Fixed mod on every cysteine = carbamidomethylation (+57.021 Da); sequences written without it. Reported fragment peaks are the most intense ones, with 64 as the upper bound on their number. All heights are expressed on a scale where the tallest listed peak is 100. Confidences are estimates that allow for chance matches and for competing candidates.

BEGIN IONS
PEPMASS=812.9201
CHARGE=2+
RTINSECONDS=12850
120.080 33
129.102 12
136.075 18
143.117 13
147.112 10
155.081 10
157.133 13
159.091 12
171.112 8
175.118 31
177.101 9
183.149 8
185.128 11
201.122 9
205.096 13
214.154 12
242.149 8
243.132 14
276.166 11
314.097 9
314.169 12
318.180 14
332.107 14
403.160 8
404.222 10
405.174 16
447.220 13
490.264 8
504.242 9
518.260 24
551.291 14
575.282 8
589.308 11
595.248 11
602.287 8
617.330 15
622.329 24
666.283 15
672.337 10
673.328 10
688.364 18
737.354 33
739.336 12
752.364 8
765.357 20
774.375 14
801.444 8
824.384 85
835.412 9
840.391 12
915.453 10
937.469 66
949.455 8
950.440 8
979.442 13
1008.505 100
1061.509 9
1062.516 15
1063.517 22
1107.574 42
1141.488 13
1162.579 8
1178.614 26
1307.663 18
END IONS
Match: GFIEAVALSDAFQTR
Certainty: 99%
Modified residues: none
Chemical formula: C73H113N19O23
Precursor mass error: -0.0 ppm
Explained intensity: 64%
Cleavages seen: 13 of 14
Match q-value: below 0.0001
Observed mass: 1623.826 Da
Order not fixed by the main ion series: G1-F2
Annotated peaks: 175.118 y(1), 276.166 y(2), 404.222 y(3), 551.291 y(4), 622.329 y(5), 737.354 y(6), 824.384 y(7), 937.469 y(8), 1008.505 y(9), 1107.574 y(10), 1178.614 y(11), 1307.663 y(12), 205.096 b(2), 318.180 b(3), 447.220 b(4), 518.260 b(5), 617.330 b(6), 688.364 b(7), 801.444 b(8), 177.101 a(2), 490.264 a(5), 143.117 internal AV-CO, 157.133 internal AL-CO, 171.112 internal AV, 185.128 internal AL, 201.122 internal LS, 242.149 internal AVA, 243.132 internal IE, 314.169 internal IEA, 120.080 imm(F)

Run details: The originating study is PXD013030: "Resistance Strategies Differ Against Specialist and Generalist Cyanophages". Sample conditions: organism: Synechococcus; treatment: cyanophage infection. The protease used was trypsin. Note that the data were acquired on Q Exactive with HCD fragmentation.